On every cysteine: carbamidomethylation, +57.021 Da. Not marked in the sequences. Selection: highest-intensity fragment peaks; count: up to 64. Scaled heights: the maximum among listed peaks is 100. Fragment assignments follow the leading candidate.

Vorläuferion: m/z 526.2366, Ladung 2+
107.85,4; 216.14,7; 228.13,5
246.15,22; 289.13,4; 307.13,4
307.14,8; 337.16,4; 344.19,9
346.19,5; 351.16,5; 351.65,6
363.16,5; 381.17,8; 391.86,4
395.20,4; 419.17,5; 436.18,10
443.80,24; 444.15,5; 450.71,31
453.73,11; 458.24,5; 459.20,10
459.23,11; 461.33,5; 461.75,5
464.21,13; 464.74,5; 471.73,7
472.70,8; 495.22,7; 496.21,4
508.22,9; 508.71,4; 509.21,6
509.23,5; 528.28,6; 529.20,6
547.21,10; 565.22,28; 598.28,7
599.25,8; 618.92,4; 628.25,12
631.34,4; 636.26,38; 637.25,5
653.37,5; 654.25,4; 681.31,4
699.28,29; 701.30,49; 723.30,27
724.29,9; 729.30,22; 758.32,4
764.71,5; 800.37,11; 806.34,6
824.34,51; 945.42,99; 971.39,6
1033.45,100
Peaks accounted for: y_7 (824.34); y_5 (636.26); y_4 (565.22); y_6 (723.30); y_3 (436.18); y_4-H2O (547.21); b_6-NH3 (599.25); y_2 (307.14); b_6-H2O (598.28); y_7-H2O (806.34); b_2 (228.13)
Rank 1: QVTSAEECK, secure
Elemental formula: C41H70N12O18S
Precursor mass error: -6.2 ppm
Explained intensity: 23%
Backbone bonds with an ion: 6 of 8
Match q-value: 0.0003
Protein: Transportin-3 (TNPO3, Q9Y5L0)
Protein positions: 901-909
Protein's organism: Homo sapiens
Precursor neutral mass: 1050.459 Da
Stretches of unproven order: Q1-V2, C8-K9

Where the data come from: The sample comes from Homo sapiens. Sample details: strain: FreeStyle 293-F; material: cells; treatment: vehicle (DMSO); time: 10 min. For digestion, trypsin was used.